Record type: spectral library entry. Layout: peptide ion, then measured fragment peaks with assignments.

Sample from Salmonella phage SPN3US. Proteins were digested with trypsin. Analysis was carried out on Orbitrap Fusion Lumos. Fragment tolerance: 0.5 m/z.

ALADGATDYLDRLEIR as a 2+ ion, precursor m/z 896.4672
129.2 29,
136.1 17 = immonium Y,
157.1 20 = y(1)-H2O or a(2),
175.2 36 = y(1),
185.1 26 = b(2),
201.2 12,
213.1 10,
214.2 12,
226.2 20,
244.1 17,
247.2 12,
288.2 62 = y(2),
343.4 24,
346.2 10,
376.2 14,
410.3 10 = b(5)-H2O,
454.3 10,
509.6 12,
517.8 23,
539.4 47 = y(8)++,
572.7 11,
573.6 12,
589.3 10,
593.3 12,
596.6 10,
601.4 10,
686.5 19 = y(5),
702.4 11,
711.4 100 = y(12)++,
722.4 10,
801.6 13 = y(6),
809.4 26 = b(15)++,
810.4 14,
887.5 18 = prec-H2O++,
888.1 10,
1034.5 72,
1035.5 49,
1036.5 13,
1038.6 11,
1092.6 14
Estimated probability: 99%

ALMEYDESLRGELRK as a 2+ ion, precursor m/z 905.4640
104.0 5 = immonium M,
129.1 8 = y(1)-H2O,
157.1 11 = a(2),
175.1 11,
185.1 12 = b(2),
261.0 8,
271.1 5,
288.2 22 = a(3),
316.2 5 = b(3),
415.5 6,
416.3 16 = y(3),
417.3 5,
445.2 5 = b(4),
457.2 3,
471.2 3,
474.2 6,
480.3 19 = y(8)++,
535.3 6 = y(9)-H2O++,
544.3 27 = y(9)++,
602.2 8 = y(5),
619.4 8,
674.6 3,
683.3 6 = y(11)++,
749.4 3,
804.7 3,
818.2 3,
832.4 12 = b(14)++,
841.5 100,
851.4 4,
861.4 3,
875.4 3,
877.4 4,
887.4 5,
896.7 33 = prec-H2O++,
941.4 4 = y(8)-NH3,
942.5 4,
959.4 3,
1070.5 3 = y(9)-NH3,
1185.6 4 = y(10)-NH3,
1394.5 5 = b(12)
Estimated probability: 99%